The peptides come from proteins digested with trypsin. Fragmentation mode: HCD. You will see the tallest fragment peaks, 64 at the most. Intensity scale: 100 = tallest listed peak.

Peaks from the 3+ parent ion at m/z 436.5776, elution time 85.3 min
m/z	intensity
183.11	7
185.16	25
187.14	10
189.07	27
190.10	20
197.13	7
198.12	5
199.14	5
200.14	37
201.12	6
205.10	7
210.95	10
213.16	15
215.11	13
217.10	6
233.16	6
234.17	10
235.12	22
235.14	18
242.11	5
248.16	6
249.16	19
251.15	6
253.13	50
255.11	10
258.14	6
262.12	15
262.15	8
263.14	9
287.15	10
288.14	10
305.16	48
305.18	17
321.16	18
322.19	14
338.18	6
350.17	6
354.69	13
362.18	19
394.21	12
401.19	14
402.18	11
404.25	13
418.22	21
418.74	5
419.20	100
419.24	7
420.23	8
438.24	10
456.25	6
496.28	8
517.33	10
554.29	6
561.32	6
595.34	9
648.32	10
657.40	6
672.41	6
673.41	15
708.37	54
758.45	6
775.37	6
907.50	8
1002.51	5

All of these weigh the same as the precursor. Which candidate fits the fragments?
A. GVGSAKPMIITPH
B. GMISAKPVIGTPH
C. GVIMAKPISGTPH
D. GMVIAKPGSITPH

D, that is, GMVIAKPGSITPH. Matches among the b and y ions: 1 for A, 2 for B, 5 for C and 8 for D.

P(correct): 99%
Peak labels:
708.37  y7
253.13  y2
189.07  b2
235.12  y2-18
354.69  y7^2+
288.14  b3
907.50  y9
554.29  y5
418.74  y8^2+